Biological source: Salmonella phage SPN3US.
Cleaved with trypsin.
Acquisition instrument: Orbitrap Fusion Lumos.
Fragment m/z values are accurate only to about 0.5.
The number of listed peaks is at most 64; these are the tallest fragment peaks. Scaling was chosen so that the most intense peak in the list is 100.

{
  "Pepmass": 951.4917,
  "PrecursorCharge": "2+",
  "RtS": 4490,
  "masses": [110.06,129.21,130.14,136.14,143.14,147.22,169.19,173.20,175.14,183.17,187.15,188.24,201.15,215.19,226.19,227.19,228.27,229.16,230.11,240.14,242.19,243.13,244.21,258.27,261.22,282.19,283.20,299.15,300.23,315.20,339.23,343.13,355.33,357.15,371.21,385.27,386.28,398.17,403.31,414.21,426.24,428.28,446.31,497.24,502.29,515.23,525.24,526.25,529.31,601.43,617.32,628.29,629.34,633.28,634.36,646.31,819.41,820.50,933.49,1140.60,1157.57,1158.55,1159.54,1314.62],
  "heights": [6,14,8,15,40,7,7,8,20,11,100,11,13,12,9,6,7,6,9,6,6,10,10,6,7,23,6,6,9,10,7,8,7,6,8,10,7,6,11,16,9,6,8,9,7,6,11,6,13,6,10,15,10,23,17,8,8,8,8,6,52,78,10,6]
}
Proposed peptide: VTVMASGVPAGLGEPVFDR
Estimated confidence: 99%
Other contenders: -
Formula: C84H136N22O26S; Calculated monoisotopic mass: 1900.9717 Da; Error: -1.5 ppm; Bond coverage: 8 of 18; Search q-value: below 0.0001; Stretches of unproven order: V1-T2, M4-A5, S6-G7, P9-L12, G13-E14, P15-D18
Labelled peaks: 173.20 a2+ | 175.14 y1+ | 183.17 b2-H2O+ | 201.15 b2+ | 282.19 b3-H2O+ | 300.23 b3+ | 403.31 a4+ | 502.29 b5+ | 628.29 b7-H2O+ | 633.28 y5+ | 646.31 b7+ | 819.41 y7+ | 1157.57 y11+